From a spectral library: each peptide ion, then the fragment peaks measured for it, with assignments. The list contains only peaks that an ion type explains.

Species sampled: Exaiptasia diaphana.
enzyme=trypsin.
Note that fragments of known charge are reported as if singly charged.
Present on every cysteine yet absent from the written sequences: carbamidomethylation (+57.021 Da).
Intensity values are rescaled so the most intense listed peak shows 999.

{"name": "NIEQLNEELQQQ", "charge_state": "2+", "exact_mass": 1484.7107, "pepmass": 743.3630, "peakList": [[101.071, 113, "immonium Q"], [129.066, 55, "y1-H2O"], [130.050, 324, "y1-NH3"], [147.076, 712, "y1"], [200.139, 573, "a2"], [228.134, 482, "b2"], [241.082, 213, "int EE-H2O"], [242.150, 173, "int QL"], [244.093, 83, "int NE"], [257.124, 999, "y2-H2O"], [258.109, 874, "y2-NH3"], [259.092, 56, "int EE"], [275.135, 481, "y2"], [353.182, 167, "int IEQ-H2O"], [357.177, 252, "b3"], [370.208, 100, "int LQQ"], [371.193, 126, "int IEQ"], [373.136, 118, "int NEE"], [385.183, 253, "y3-H2O"], [386.166, 260, "y3-NH3"], [403.194, 167, "y3"], [467.224, 87, "b4-H2O"], [468.208, 133, "b4-NH3"], [485.235, 369, "b4"], [486.216, 136, "int LNEE"], [499.251, 135, "y4-NH3"], [516.278, 97, "y4"], [570.325, 60, "a5"], [580.310, 69, "b5-H2O"], [581.294, 113, "b5-NH3"], [598.319, 416, "b5"], [712.361, 113, "b6"], [824.376, 156, "b7-NH3"], [841.408, 297, "b7"], [952.442, 88, "b8-H2O"], [953.421, 249, "b8-NH3"], [970.446, 351, "b8"], [984.463, 60, "y8-NH3"], [1066.505, 121, "b9-NH3"], [1083.531, 129, "b9"], [1211.588, 72, "b10"]]}
Match confidence: confident